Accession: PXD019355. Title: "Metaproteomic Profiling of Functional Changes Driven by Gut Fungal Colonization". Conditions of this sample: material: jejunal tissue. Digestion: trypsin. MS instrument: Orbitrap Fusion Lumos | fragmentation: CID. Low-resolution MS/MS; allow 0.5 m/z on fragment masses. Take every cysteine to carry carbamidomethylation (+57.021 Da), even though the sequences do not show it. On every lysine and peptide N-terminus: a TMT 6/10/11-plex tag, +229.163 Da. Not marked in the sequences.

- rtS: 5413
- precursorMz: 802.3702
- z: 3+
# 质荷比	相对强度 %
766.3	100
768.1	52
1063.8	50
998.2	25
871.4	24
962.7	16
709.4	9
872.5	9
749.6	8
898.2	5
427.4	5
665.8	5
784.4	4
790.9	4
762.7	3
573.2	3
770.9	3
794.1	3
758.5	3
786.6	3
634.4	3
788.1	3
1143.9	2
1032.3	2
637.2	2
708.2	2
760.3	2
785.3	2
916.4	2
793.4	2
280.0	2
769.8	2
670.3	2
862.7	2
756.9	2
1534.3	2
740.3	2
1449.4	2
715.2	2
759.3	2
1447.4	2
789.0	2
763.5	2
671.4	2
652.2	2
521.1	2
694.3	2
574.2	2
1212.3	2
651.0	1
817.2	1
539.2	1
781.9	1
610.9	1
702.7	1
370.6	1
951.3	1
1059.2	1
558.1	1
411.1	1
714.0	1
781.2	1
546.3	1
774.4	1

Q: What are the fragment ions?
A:
y2 +CT	280.0
y13^2+	768.1
y16^2+ +PSL	916.4
b5	758.5
b6 +L	871.4
b11^2+	749.6
b14^2+ +PEA	898.2
b15^2+ +E	962.7
b16^2+ +A	998.2
b17^2+ +M	1063.8
b18^2+ +C	1143.9
y7-H2O	793.4
b6 iso1	872.5

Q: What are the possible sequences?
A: DDNPSLPPFERPEAEAMCT
ID confidence: 99%